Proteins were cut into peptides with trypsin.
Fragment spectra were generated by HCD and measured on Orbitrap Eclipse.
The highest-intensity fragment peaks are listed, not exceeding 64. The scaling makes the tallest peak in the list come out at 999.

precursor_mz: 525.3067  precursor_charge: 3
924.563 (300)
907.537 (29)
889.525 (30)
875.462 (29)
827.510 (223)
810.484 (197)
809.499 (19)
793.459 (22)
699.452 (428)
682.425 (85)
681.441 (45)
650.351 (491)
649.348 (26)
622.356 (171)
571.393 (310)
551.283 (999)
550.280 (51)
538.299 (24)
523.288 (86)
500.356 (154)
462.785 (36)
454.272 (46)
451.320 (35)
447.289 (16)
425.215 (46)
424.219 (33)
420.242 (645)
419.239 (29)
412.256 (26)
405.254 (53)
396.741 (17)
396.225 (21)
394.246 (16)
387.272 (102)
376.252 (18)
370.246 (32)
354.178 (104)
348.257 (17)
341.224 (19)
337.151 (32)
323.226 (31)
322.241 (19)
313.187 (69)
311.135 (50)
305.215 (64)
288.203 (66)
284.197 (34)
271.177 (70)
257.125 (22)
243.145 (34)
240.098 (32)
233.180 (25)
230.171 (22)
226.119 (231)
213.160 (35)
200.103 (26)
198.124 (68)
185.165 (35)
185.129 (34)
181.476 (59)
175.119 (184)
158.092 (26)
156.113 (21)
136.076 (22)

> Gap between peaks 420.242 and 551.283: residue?
For a gap of 131.041, the match is methionine (M), with residue mass 131.040.

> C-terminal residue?
R = arginine.

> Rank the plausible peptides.
1. [TMTpro]-N[Deamidated]MVPQQALVIR [confident, 99%]

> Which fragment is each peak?
158.092 is y1-NH3 | 175.119 is y1 | 185.129 is int. AL | 185.165 is int. LV-CO | 198.124 is int. PQ-CO | 200.103 is int. QA | 213.160 is int. LV | 226.119 is int. PQ | 257.125 is int. QQ | 271.177 is y2-NH3 | 284.197 is int. ALV | 288.203 is y2 | 305.215 is cleaved tag | 313.187 is int. QAL | 354.178 is int. PQQ | 370.246 is y3-NH3 | 387.272 is y3 | 412.256 is int. QALV | 420.242 is b1 | 425.215 is int. PQQA | 454.272 is y8-NH3²⁺ | 462.785 is y8²⁺ | 500.356 is y4 | 523.288 is a2 | 538.299 is int. PQQAL | 551.283 is b2 | 571.393 is y5 | 622.356 is a3 | 650.351 is b3 | 682.425 is y6-NH3 | 699.452 is y6 | 810.484 is y7-NH3 | 827.510 is y7 | 875.462 is b5 | 907.537 is y8-NH3 | 924.563 is y8

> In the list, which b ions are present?
b1, b2, b3 and b5.

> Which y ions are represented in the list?
y1, y2, y3, y4, y5, y6, y7 and y8.

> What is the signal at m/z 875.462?
At m/z 875.462: b5, corresponding to the first 5 residues (NMVPQ), charge 1+.